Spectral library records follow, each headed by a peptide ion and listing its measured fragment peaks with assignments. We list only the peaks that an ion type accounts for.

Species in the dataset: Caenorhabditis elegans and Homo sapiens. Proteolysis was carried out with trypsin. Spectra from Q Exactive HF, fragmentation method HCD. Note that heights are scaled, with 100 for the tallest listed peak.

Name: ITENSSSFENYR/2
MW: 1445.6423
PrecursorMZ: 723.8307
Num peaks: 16
102.055 59 immonium E
120.081 66 immonium F
136.075 78 immonium Y
175.119 80 y1
187.144 75 a2
197.129 49 b2-H2O
215.139 63 b2
231.097 38 int TE
244.094 30 int EN
326.172 32 b3-H2O
452.224 30 y3
815.366 64 y6
902.399 66 y7
989.428 100 y8
1103.467 79 y9
1333.571 37 y11
Est. probability: 0.99